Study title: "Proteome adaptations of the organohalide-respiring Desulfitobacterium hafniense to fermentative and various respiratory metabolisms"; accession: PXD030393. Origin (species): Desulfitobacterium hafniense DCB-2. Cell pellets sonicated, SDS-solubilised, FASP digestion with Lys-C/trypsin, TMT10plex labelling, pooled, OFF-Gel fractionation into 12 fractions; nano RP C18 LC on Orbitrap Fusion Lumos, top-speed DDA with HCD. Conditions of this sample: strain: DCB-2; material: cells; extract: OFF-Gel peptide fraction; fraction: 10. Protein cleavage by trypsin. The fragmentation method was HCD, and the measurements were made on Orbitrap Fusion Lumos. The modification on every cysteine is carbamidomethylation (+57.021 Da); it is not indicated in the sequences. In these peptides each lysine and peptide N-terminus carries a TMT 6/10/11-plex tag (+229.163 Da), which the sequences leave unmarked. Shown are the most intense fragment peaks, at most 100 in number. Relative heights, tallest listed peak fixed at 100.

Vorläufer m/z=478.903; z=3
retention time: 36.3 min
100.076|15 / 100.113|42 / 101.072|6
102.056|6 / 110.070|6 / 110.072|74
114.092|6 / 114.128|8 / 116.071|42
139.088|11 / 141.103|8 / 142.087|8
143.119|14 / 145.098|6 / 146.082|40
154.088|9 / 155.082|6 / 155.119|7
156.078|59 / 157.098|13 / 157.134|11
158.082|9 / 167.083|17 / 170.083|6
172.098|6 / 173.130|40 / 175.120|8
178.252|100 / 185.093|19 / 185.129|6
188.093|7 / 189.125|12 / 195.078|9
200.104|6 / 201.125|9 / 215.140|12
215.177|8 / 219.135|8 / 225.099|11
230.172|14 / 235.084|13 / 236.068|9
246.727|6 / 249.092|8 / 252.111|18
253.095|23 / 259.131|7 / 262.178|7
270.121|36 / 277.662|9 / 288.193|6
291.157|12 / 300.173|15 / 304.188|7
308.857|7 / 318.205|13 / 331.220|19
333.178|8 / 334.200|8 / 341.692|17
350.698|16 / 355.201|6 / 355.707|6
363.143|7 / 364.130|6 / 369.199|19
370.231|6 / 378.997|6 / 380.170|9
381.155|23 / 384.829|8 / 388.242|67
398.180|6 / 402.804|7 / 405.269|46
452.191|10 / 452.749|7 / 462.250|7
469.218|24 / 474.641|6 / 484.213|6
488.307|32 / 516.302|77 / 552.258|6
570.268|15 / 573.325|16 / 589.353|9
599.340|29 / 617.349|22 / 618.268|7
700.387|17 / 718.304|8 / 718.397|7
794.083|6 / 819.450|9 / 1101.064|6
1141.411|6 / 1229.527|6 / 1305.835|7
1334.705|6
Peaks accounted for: 516.302 is b3, 110.072 is imm(H), 388.242 is b2, 156.078 is y1, 270.121 is y2, 488.307 is a3, 599.340 is b4-H2O, 469.218 is y4, 253.095 is y2-NH3, 381.155 is y3-NH3, 617.349 is b4, 331.220 is b1, 252.111 is y2-H2O, 700.387 is b5-H2O, 570.268 is y5, 230.172 is whole tag, 452.191 is y4-NH3, 380.170 is y3-H2O, 589.353 is a4, 718.397 is b5, 101.072 is imm(Q), 370.231 is b2-H2O, 398.180 is y3, 552.258 is y5-H2O
Peptide call: TGQTTM[+15.9949]TAQNH [confident]
PTMs: oxidation on M6; Theoretical neutral mass: 1433.6772 Da; Matched intensity: 39%; Bonds covered: 10 of 10; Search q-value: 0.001; Protein match: Carbamoyl phosphate synthase small chain (carA, B8FT11); Organism: Desulfitobacterium hafniense; Measured neutral mass: 1433.687 Da; Peptide ends: one end was not made by the enzyme; Residues whose order the peaks leave open: none